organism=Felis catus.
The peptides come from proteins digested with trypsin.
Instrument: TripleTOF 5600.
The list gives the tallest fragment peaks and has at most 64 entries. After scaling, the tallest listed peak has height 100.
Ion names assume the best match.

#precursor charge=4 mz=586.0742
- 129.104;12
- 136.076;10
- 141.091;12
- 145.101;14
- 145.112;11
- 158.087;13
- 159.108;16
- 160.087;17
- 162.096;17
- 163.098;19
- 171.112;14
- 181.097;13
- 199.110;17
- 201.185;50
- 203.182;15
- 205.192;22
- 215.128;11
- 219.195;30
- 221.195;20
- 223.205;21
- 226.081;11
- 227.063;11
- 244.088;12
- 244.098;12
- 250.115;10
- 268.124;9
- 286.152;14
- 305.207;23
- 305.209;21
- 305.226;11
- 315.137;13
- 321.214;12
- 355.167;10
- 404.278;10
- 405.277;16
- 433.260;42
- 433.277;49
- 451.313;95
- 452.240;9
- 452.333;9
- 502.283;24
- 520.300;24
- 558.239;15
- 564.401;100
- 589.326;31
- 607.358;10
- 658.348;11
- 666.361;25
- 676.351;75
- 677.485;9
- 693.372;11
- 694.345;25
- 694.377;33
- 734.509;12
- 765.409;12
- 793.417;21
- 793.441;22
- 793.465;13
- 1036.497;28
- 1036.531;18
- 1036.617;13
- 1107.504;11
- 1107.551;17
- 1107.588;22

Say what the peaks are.
451.313 → y1
564.401 → y2
677.485 → y3
734.509 → y4
1036.617 → y7
433.277 → b1
520.300 → b2
694.377 → b4
793.441 → b5
1036.531 → b7
1107.551 → b8
502.283 → b2-H2O
589.326 → b3-H2O
676.351 → b4-H2O
405.277 → a1
171.112 → internal-GL

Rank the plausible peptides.
[+304.2054]-QSSSVQDAPTSSQGLLK[+304.2054], 99%

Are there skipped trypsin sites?
Missed cleavages: none.

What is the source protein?
TBC1 domain family member 9B (TBC1D9B, A0ABI7ZFV4), residues 442 to 458.

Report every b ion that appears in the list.
b1, b2, b4, b5, b7 and b8.